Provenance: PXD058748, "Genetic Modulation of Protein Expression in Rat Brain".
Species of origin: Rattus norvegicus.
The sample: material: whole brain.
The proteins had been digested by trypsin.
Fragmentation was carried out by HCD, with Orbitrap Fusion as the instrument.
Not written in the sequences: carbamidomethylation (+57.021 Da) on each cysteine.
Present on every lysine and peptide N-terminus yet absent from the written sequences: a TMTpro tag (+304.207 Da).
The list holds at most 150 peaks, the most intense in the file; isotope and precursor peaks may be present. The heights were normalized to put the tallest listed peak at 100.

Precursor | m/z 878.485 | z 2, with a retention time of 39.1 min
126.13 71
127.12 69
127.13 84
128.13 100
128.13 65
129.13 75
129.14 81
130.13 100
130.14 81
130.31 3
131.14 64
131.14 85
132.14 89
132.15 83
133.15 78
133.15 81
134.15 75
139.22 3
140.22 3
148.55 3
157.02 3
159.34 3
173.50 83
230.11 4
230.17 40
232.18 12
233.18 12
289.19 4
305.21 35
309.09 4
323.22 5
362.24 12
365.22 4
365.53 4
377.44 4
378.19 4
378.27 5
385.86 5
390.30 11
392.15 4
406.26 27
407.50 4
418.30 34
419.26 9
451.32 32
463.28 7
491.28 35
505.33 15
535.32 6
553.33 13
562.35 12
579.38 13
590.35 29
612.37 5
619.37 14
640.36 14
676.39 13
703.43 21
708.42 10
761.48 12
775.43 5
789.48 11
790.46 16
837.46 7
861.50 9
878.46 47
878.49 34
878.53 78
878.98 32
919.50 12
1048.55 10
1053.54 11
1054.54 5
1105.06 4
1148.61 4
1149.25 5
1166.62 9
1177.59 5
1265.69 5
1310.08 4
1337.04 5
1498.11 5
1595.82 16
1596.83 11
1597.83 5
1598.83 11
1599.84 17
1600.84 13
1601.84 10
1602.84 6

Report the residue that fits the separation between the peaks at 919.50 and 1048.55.
The gap amounts to 129.05; the matching residue is glutamate (E) at residue mass 129.04.

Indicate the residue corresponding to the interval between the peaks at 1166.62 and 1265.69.
The gap is 99.07, which matches valine (V), residue mass 99.07.

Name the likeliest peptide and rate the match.
GEVLSEEEQK
ID confidence: almost certain, 99%

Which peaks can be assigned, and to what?
* 126.13 = reporter
* 127.12 = reporter
* 127.13 = reporter
* 128.13 = reporter
* 128.13 = reporter
* 129.13 = reporter
* 129.14 = reporter
* 130.13 = reporter
* 130.14 = reporter
* 131.14 = reporter
* 131.14 = reporter
* 132.14 = reporter
* 132.15 = reporter
* 133.15 = reporter
* 133.15 = reporter
* 134.15 = reporter
* 305.21 = tag ion
* 362.24 = b1+
* 451.32 = y1+
* 463.28 = a2+
* 491.28 = b2+
* 562.35 = a3+
* 579.38 = y2+
* 590.35 = b3+
* 703.43 = b4+
* 708.42 = y3+
* 790.46 = b5+
* 837.46 = y4+
* 878.49 = precursor++
* 878.98 = precursor++ M+1
* 919.50 = b6+
* 1048.55 = b7+
* 1053.54 = y6+
* 1054.54 = y6+ M+1
* 1148.61 = y7-H2O+
* 1166.62 = y7+
* 1177.59 = b8+
* 1265.69 = y8+